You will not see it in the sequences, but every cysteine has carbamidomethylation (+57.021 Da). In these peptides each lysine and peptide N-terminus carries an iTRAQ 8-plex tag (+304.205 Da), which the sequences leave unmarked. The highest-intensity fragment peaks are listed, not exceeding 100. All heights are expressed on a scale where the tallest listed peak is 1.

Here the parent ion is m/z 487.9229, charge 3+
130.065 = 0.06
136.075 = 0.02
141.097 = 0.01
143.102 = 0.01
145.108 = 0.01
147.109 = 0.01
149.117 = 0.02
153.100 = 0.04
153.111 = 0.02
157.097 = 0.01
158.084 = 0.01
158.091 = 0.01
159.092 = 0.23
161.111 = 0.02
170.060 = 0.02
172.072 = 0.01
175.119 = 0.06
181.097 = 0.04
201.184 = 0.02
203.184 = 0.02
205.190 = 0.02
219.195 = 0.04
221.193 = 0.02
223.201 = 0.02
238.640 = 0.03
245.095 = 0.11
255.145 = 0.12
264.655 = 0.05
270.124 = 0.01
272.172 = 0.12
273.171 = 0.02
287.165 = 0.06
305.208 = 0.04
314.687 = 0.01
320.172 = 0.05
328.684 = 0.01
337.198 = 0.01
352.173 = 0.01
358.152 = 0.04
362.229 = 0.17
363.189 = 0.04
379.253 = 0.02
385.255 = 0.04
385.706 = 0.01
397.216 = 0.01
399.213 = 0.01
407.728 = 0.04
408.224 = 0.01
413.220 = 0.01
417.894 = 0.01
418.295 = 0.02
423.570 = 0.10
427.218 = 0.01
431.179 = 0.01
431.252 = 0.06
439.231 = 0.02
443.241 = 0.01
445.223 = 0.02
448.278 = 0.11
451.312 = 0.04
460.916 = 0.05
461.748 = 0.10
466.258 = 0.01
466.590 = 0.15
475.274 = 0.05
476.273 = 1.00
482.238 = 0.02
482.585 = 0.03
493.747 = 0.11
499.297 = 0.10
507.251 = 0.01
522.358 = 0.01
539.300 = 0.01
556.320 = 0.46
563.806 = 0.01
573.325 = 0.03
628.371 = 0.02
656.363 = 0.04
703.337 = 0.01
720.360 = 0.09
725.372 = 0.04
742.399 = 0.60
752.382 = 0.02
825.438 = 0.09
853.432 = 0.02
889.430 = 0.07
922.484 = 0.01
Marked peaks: b(2)+ 476.27; y(6)+ 742.40; y(5)+ 556.32; W immonium 159.09; b(1)+ 362.23; parent-CH4SO+++ 466.59; y(2)+ 272.17; y(2)-NH3+ 255.15; y(8)++ 493.75; a(2)+ 448.28; int. PM(ox) 245.10; y(8)-CH4SO++ 461.75; y(4)+ 499.30; y(7)-CH4SO+ 825.44; b(4)+ 720.36; y(7)+ 889.43; y(1)+ 175.12; y(3)+ 385.26; y(6)-NH3++ 363.19; y(6)-NH3+ 725.37; b(4)-CH4SO+ 656.36; int. WGN 358.15; b(3)+ 573.33; y(7)++ 445.22; y(1)-NH3+ 158.09; y(7)-CH4SO++ 413.22; b(4)-NH3+ 703.34; y(8)-CH4SO+ 922.48; int. GN 172.07; y(5)-NH3+ 539.30
Proposed peptides:
#1 GNPM(ox)WGNLPR 99%
Mods: oxidation on M4
Calculated monoisotopic mass: 1460.7501 Da
Precursor error: -2.2 ppm
Explained intensity: 74%
Bond coverage: 9 of 9
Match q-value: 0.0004

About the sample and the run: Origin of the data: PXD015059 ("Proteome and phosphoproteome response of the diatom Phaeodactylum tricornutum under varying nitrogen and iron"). Sample origin: Phaeodactylum tricornutum. Sample details: material: cells. The digesting enzyme was trypsin. The experiment used LTQ Orbitrap Velos as its mass spectrometer.